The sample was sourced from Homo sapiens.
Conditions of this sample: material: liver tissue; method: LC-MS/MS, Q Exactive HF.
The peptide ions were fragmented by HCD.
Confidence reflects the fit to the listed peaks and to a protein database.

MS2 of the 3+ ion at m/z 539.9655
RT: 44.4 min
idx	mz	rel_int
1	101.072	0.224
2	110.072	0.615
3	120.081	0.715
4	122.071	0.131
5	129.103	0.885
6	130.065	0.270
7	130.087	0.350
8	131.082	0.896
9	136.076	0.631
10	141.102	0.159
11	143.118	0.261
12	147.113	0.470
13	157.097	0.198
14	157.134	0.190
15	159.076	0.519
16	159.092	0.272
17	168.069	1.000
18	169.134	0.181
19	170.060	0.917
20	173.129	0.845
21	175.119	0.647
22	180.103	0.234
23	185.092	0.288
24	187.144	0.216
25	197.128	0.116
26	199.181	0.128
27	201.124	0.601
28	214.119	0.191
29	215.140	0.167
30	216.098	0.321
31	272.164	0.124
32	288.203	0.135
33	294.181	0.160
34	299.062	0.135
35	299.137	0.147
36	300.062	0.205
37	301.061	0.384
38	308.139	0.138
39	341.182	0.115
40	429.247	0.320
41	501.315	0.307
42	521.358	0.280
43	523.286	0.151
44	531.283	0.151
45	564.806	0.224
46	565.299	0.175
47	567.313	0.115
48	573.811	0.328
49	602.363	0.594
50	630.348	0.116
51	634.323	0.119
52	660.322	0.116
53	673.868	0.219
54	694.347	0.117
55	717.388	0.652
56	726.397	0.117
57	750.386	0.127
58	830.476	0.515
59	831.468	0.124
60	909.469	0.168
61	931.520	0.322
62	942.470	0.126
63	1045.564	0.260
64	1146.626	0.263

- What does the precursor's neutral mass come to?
  Result 1616.875 Da; calc: (m/z − 1.00728) × 3.

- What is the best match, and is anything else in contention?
  1) SAISLTNTLDTPTKR - 99%

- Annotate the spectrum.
  m/z 175.119: y(1)
m/z 501.315: y(4)
m/z 602.363: y(5)
m/z 717.388: y(6)
m/z 830.476: y(7)
m/z 931.520: y(8)
m/z 1045.564: y(9)
m/z 523.286: y(9)++
m/z 573.811: y(10)++
m/z 630.348: y(11)++
m/z 673.868: y(12)++
m/z 159.076: b(2)
m/z 272.164: b(3)
m/z 564.806: y(10)-H2O++
m/z 565.299: y(10)-NH3++
m/z 341.182: b(4)-H2O
m/z 131.082: a(2)

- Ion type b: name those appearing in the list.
  b2 and b3.

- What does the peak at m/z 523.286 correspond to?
  It is y(9)++ at m/z 523.286: the last 9 residues (NTLDTPTKR), charge 2+.